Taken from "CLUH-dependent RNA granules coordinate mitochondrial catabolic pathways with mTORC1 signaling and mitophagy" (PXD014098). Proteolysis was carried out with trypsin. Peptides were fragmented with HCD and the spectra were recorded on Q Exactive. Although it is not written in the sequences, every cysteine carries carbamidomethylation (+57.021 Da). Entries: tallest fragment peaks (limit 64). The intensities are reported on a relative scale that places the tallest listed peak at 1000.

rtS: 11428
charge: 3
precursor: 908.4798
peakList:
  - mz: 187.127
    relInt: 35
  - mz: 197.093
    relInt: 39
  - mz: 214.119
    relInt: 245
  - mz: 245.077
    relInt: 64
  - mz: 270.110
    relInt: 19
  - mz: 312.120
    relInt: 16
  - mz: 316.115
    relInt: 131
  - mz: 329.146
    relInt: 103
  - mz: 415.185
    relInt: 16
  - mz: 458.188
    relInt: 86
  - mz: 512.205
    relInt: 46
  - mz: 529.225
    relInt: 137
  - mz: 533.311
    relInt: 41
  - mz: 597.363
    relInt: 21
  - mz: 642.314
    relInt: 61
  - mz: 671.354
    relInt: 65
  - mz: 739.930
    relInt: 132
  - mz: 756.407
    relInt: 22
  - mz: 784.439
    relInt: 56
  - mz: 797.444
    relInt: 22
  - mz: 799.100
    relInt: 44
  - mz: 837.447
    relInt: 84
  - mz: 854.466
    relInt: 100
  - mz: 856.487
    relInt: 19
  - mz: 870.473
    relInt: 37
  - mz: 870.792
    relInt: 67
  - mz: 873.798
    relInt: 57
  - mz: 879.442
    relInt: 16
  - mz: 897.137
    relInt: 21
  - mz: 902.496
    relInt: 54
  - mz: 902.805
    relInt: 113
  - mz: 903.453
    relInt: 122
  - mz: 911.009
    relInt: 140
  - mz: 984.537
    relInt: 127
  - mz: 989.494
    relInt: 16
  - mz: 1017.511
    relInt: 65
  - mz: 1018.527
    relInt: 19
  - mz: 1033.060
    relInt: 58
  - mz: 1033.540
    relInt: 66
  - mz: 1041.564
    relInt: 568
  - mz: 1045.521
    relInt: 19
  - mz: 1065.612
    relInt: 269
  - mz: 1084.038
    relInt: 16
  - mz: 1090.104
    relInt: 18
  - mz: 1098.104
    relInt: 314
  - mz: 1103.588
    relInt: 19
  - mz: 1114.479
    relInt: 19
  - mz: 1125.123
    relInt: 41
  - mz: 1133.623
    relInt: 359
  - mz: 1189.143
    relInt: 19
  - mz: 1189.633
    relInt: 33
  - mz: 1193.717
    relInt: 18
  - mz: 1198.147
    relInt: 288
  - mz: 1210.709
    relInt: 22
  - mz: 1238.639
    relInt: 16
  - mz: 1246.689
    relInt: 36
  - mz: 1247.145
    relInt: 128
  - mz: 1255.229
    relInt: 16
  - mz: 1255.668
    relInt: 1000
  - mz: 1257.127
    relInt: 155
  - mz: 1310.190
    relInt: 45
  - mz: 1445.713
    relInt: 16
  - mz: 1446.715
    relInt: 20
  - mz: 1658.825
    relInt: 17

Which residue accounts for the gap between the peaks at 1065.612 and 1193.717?
Observed difference: 128.105. Matching residue: lysine (K). Residue mass: 128.095.

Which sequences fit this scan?
NVDEAINFINDREKPLALYVFSR
Posterior probability: 99%
Close rivals: none close

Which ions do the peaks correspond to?
- 1255.668: y21++
- 1041.564: y17++
- 1133.623: y19++
- 1098.104: y18++
- 1198.147: y20++
- 1065.612: y9+
- 214.119: b2+
- 911.009: y15++
- 529.225: b5+
- 739.930: y12++
- 316.115: internal DEA
- 1247.145: y21-NH3++
- 984.537: y16++
- 902.805: prec-NH3+++
- 329.146: b3+
- 854.466: y14++
- 458.188: b4+
- 837.447: y21+++
- 671.354: y5+
- 245.077: internal DE
- 642.314: b6+
- 1033.060: y17-NH3++
- 784.439: y6+
- 902.496: y15-NH3++
- 512.205: b5-NH3+
- 799.100: y20+++
- 1125.123: y19-NH3++
- 533.311: y9++
- 197.093: b2-NH3+
- 1189.633: y20-NH3++
- 797.444: y13++
- 597.363: y10++
- 1018.527: b18-NH3++
- 1189.143: y20-H2O++
- 1193.717: y10+
- 1658.825: b14+
- 312.120: b3-NH3+
- 415.185: internal VDEA